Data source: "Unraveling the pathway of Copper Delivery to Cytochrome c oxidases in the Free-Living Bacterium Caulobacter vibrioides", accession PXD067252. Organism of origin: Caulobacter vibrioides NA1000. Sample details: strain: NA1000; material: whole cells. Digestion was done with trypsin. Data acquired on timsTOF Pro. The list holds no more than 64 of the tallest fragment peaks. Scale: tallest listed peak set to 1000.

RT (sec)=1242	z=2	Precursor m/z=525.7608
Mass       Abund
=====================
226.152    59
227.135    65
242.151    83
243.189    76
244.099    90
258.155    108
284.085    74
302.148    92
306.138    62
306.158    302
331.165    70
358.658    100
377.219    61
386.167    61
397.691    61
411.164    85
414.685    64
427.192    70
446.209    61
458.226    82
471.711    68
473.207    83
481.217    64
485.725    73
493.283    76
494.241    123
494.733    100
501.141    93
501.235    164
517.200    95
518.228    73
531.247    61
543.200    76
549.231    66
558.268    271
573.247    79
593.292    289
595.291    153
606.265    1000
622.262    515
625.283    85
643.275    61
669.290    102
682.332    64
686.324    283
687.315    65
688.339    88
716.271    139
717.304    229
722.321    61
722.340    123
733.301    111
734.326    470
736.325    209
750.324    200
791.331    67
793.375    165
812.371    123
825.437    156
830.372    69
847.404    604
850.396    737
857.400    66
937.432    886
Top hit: ISGAESEVMK
Confidence: 0.99
Mods: none
Chemical formula: C43H75N11O17S
Calculated monoisotopic mass: 1049.5063 Da
Explained intensity: 23%
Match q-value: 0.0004
Protein's organism: Caulobacter vibrioides
Measured neutral mass: 1049.507 Da
Order not fixed by the main ion series: S6-E7, V8-K10
Annotated peaks: 377.219 y3, 458.226 b5, 593.292 y5, 722.340 y6, 793.375 y7, 850.396 y8, 937.432 y9
Probably co-isolated: GM[Oxidation]IQGQDMR (2+), giving 306.158 y2, 446.209 b4, 606.265 y5, 734.326 y6, 847.404 y7